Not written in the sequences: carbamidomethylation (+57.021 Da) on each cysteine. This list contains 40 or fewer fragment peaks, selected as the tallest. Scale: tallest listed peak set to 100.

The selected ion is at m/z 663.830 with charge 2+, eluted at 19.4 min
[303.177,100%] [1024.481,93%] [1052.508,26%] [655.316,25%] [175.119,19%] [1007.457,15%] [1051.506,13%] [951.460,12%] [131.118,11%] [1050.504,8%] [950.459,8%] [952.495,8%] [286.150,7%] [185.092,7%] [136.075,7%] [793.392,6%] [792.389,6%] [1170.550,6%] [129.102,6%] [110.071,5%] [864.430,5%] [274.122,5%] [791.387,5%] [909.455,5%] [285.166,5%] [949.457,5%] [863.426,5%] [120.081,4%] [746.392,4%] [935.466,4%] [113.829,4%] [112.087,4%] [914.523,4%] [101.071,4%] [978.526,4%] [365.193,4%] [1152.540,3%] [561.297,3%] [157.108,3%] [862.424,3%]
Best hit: RLQNFSYDQR
Posterior probability: 99%
Mods: none | Calculated monoisotopic mass: 1325.6476 Da | Intensity explained: 65% | Cleavages seen: 5 of 9 | Source protein: RNA-binding protein 12 (RBM12, Q9NTZ6) | Position in protein: 520-529 | Organism: Homo sapiens | Precursor neutral mass: 1325.645 Da
Peak labels: Imm-Q 101.071; Imm-R-NH3 112.087; Imm-F 120.081; Imm-Y 136.075; y1-H2O 157.108; y1 175.119; y2-H2O 285.166; y2-NH3 286.150; y2 303.177; precursor-NH3^2+ 655.316; b6 746.392; b7 909.455; b8-NH3 1007.457; b8 1024.481; b9 1152.540; y9 1170.550

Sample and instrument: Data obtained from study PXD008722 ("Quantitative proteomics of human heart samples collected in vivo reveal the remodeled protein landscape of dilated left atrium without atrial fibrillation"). The sample was sourced from Homo sapiens. The sample: material: right atrium biopsy; clinical group: mitral valve regurgitation; fraction: 11. Digestion was done with trypsin. Setup: Q Exactive, HCD.